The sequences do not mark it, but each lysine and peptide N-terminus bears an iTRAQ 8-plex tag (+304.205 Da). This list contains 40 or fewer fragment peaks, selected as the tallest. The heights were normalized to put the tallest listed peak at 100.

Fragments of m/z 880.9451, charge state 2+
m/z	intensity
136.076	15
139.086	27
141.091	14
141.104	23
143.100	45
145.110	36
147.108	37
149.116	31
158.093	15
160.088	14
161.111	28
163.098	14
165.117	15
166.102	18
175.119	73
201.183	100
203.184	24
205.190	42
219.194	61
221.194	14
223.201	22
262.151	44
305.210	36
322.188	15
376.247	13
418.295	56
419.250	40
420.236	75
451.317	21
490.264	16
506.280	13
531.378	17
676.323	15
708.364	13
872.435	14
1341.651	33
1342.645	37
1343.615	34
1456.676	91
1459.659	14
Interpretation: NSMATYLGEVQ(deam)SR 0.98
Formula: C67[13C]7H121N20[15N]O26S | Calculated monoisotopic mass: 1759.8718 Da | Explained intensity: 26% | Bonds covered: 7 of 12 | Source protein: Apolipoprotein Eb (A0A3Q1F5C2) | Location: 158-170 | Species: Acanthochromis polyacanthus | Observed mass: 1759.876 Da | Order not shown by the fragments: M3-A4, T5-L7, G8-E9, V10-Q11
Peak annotations: Imm-Y (136.076); y1-NH3 (158.093); y1 (175.119); y2 (262.151); intact tag (305.210); b1 (419.250); y4 (490.264); b2 (506.280); y6 (676.323); b4 (708.364); prec-NH3^2+ (872.435); y12 (1342.645)

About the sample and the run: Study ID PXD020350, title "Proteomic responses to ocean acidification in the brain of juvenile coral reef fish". The sample under study is from Acanthochromis polyacanthus. Recorded for this sample: material: whole brain; time: juvenile, 5 weeks old; extract: protein, tryptic peptides, SCX fractionated; mixed channels: control and elevated CO2 (short-term, long-term, inter-generational) for sensitive and tolerant parental phenotypes. Digestion was done with trypsin. For these measurements the instrument was Q Exactive HF.